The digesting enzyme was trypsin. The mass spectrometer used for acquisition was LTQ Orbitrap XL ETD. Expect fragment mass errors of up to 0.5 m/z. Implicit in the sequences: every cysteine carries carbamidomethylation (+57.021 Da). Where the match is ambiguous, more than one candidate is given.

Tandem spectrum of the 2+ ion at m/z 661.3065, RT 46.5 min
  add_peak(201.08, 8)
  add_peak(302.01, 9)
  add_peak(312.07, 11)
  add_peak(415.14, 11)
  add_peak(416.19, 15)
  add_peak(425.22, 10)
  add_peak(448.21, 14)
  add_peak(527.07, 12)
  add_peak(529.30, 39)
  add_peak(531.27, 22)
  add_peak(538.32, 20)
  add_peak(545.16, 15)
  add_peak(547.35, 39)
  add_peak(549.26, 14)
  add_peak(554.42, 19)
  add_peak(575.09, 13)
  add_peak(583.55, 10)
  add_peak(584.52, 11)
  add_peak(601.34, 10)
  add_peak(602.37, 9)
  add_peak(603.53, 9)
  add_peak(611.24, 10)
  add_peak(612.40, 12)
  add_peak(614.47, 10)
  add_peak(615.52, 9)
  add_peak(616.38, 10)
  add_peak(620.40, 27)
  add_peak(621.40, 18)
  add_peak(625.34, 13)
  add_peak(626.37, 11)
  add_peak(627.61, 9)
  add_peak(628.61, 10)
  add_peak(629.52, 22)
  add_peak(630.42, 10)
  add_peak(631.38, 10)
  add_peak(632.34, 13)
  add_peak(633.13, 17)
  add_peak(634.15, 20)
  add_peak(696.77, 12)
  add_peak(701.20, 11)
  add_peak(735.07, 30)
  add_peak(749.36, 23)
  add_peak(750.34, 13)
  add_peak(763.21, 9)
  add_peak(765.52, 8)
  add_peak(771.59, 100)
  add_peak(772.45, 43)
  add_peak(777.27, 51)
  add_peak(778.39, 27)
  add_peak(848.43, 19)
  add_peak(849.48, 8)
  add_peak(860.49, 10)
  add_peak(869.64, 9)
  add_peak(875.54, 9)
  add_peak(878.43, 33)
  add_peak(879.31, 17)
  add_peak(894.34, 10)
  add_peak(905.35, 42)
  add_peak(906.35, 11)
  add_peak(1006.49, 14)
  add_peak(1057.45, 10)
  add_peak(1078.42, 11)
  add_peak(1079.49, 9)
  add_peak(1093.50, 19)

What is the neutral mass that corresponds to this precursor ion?
M = (m/z − 1.00728) × 2 = 1320.598 Da.

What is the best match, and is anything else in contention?
DISTGAMDDLQR (99%)

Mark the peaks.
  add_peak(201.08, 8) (a2+)
  add_peak(302.01, 9) (none)
  add_peak(312.07, 11) (none)
  add_peak(415.14, 11) (none)
  add_peak(416.19, 15) (y3+)
  add_peak(425.22, 10) (none)
  add_peak(448.21, 14) (none)
  add_peak(527.07, 12) (none)
  add_peak(529.30, 39) (none)
  add_peak(531.27, 22) (y4+)
  add_peak(538.32, 20) (none)
  add_peak(545.16, 15) (b6+)
  add_peak(547.35, 39) (y10++)
  add_peak(549.26, 14) (none)
  add_peak(554.42, 19) (none)
  add_peak(575.09, 13) (none)
  add_peak(583.55, 10) (none)
  add_peak(584.52, 11) (none)
  add_peak(601.34, 10) (none)
  add_peak(602.37, 9) (none)
  add_peak(603.53, 9) (none)
  add_peak(611.24, 10) (none)
  add_peak(612.40, 12) (none)
  add_peak(614.47, 10) (none)
  add_peak(615.52, 9) (none)
  add_peak(616.38, 10) (none)
  add_peak(620.40, 27) (none)
  add_peak(621.40, 18) (none)
  add_peak(625.34, 13) (none)
  add_peak(626.37, 11) (none)
  add_peak(627.61, 9) (none)
  add_peak(628.61, 10) (none)
  add_peak(629.52, 22) (none)
  add_peak(630.42, 10) (none)
  add_peak(631.38, 10) (none)
  add_peak(632.34, 13) (none)
  add_peak(633.13, 17) (none)
  add_peak(634.15, 20) (none)
  add_peak(696.77, 12) (none)
  add_peak(701.20, 11) (none)
  add_peak(735.07, 30) (none)
  add_peak(749.36, 23) (none)
  add_peak(750.34, 13) (none)
  add_peak(763.21, 9) (none)
  add_peak(765.52, 8) (none)
  add_peak(771.59, 100) (none)
  add_peak(772.45, 43) (none)
  add_peak(777.27, 51) (y6+)
  add_peak(778.39, 27) (y6+ isotope)
  add_peak(848.43, 19) (y7+)
  add_peak(849.48, 8) (y7+ isotope)
  add_peak(860.49, 10) (none)
  add_peak(869.64, 9) (none)
  add_peak(875.54, 9) (none)
  add_peak(878.43, 33) (none)
  add_peak(879.31, 17) (none)
  add_peak(894.34, 10) (none)
  add_peak(905.35, 42) (y8+)
  add_peak(906.35, 11) (none)
  add_peak(1006.49, 14) (y9+)
  add_peak(1057.45, 10) (none)
  add_peak(1078.42, 11) (none)
  add_peak(1079.49, 9) (none)
  add_peak(1093.50, 19) (y10+)

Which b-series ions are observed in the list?
b6.

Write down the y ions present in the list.
y3, y4, y6, y7, y8, y9 and y10.

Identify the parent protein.
ATP-dependent zinc metallopeptidase (TCDM_05053, V5BP04), residues 572 to 583.

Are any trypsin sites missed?
No site was missed.